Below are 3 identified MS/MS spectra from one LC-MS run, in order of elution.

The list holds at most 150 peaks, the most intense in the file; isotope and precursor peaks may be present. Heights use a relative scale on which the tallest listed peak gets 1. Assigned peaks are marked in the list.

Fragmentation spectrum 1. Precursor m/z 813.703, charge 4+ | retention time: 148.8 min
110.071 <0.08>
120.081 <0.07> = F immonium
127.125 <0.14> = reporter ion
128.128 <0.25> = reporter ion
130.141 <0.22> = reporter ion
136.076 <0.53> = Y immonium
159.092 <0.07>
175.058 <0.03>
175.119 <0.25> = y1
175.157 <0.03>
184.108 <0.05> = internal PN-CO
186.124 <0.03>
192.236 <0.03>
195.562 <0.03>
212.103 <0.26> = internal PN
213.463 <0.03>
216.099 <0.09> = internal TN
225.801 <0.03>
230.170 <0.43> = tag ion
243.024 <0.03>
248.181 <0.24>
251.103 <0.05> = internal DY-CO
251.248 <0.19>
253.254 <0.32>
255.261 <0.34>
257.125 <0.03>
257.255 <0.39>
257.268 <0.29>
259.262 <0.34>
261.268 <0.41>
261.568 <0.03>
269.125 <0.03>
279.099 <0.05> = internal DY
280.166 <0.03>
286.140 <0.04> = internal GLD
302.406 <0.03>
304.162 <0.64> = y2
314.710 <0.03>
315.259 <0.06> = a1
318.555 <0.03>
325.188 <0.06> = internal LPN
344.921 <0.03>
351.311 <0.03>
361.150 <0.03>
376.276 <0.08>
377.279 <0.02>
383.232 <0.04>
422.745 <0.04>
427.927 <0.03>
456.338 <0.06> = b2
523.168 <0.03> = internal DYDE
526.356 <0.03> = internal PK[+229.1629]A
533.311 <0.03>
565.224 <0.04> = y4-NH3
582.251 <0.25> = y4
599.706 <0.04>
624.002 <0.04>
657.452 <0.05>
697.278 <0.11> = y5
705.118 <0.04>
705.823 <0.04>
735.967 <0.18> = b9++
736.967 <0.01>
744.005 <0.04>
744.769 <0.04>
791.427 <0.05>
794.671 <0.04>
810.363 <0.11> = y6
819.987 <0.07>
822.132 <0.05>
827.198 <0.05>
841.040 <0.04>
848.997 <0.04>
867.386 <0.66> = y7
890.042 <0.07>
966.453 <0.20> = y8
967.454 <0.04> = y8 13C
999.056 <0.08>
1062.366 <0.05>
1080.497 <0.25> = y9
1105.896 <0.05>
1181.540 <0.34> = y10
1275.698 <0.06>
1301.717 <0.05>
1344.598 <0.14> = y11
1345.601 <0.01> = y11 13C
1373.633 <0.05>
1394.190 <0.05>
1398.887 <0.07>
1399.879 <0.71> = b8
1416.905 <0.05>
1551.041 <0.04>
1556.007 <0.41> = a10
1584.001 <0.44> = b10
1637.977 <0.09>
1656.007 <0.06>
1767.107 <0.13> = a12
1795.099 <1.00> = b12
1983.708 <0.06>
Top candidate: [+229.1629]-ILFRPK[+229.1629]ADALPNIYTNVGLDYDER (0.99)
Calculated monoisotopic mass: 3250.7756 Da | Taxon: Mytilus galloprovincialis | Observed mass: 3250.783 Da | Residues the ladder does not order: I1-L2, F3-D8, P11-N12, Y21-D22

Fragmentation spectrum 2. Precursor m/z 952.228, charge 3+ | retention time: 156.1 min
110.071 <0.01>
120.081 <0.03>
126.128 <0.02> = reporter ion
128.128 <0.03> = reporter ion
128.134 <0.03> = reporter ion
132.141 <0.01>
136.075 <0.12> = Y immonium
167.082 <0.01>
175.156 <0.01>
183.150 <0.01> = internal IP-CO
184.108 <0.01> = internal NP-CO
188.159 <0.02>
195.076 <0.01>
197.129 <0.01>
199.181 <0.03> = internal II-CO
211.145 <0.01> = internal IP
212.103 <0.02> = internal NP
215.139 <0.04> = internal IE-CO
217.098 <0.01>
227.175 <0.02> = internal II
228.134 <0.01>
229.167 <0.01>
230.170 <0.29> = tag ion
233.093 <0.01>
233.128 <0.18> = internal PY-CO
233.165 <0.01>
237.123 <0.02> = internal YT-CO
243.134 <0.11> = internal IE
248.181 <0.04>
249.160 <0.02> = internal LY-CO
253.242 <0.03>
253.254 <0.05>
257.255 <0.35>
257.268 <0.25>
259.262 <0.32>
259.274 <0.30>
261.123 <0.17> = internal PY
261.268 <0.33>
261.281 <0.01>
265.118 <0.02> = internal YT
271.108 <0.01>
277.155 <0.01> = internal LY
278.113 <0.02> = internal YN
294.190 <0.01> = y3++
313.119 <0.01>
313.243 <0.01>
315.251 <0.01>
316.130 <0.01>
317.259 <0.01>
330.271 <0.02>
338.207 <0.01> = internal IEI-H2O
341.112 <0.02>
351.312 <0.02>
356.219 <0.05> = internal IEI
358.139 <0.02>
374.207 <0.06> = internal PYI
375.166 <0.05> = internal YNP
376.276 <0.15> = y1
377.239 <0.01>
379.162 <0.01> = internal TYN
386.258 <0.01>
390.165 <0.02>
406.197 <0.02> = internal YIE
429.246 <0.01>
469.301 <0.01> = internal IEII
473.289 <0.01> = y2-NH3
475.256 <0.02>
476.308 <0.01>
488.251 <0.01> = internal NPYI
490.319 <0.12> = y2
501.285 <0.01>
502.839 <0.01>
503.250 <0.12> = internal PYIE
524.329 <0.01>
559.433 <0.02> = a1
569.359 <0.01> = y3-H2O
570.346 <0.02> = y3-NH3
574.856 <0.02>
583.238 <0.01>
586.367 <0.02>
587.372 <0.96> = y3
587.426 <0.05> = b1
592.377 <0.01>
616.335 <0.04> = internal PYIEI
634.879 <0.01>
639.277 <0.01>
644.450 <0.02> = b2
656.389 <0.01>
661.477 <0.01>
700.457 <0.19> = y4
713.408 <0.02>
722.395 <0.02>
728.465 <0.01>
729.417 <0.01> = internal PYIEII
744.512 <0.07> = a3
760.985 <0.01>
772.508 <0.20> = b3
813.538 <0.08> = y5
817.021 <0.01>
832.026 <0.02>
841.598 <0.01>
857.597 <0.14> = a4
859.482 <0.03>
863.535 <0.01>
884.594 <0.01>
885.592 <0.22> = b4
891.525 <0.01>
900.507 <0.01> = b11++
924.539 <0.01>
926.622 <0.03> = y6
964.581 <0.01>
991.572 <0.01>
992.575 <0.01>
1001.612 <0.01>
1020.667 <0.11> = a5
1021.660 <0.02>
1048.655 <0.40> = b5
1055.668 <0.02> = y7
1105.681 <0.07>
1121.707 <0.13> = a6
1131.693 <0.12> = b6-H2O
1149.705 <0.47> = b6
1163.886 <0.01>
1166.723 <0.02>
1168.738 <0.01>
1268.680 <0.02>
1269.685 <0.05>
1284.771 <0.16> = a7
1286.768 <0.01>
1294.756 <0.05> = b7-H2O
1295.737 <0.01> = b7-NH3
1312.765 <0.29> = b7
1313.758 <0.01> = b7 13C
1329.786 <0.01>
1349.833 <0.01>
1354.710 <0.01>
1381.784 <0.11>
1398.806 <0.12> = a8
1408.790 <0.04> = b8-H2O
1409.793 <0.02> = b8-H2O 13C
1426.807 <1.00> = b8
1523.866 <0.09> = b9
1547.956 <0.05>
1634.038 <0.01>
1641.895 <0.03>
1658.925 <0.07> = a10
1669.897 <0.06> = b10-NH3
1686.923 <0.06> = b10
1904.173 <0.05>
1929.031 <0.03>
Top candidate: [+229.1629]-K[+229.1629]GQLYTYNPYIEIIIPNK[+229.1629] (0.99)
Calculated monoisotopic mass: 2853.6613 Da | Taxon: Mytilus galloprovincialis | Observed mass: 2853.662 Da | Residues the ladder does not order: none

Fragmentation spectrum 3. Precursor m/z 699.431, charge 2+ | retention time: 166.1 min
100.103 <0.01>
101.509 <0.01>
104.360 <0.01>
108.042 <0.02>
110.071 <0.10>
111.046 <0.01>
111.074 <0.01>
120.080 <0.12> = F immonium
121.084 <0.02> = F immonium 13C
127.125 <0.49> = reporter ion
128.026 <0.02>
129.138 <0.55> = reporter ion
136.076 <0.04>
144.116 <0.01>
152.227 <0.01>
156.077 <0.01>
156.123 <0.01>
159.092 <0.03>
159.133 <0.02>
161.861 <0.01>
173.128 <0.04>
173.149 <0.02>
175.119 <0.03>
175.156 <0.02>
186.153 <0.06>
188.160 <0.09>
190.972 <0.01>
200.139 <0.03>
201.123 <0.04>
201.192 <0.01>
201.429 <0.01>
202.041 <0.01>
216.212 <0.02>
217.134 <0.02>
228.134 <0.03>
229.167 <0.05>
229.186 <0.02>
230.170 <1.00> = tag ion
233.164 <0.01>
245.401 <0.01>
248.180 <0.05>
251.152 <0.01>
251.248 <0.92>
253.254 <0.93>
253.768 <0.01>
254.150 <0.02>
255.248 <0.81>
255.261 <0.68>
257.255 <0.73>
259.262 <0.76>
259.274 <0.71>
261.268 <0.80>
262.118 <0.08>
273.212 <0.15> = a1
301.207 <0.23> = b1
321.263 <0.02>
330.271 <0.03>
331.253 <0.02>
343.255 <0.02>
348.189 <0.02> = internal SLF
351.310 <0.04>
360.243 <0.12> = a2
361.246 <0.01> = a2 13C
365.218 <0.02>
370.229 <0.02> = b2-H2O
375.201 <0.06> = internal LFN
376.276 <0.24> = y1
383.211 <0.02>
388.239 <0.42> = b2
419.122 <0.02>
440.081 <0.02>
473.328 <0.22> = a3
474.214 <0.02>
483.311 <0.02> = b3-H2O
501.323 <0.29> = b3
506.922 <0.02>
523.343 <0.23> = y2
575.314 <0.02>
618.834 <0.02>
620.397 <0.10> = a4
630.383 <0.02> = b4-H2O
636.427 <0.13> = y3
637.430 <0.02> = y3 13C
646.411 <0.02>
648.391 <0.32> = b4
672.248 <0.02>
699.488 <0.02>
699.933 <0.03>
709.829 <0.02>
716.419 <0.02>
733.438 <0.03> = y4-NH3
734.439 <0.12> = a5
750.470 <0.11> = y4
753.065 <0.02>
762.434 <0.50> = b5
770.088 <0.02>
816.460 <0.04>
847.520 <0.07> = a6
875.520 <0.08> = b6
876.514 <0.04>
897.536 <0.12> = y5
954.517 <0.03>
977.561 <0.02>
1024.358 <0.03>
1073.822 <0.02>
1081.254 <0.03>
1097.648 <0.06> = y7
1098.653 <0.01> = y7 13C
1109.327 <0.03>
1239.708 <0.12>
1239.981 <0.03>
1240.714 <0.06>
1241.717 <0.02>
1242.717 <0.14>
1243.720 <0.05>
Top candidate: [+229.1629]-ASLFNLFK[+229.1629] (0.99)
Calculated monoisotopic mass: 1396.8484 Da | Taxon: Mytilus galloprovincialis | Observed mass: 1396.847 Da | Residues the ladder does not order: none

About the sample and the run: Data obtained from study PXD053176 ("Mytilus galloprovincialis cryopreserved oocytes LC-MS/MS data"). The sample was taken from Mytilus galloprovincialis. Recorded for this sample: material: oocytes; multiplexed conditions: seawater control, DMSO 1.5 M, ethylene glycol 1.5 M, each cryoprotectant with flash freezing or monitored slow freezing; fraction: 8. Digestion protease: trypsin. Recorded on LTQ Orbitrap Elite.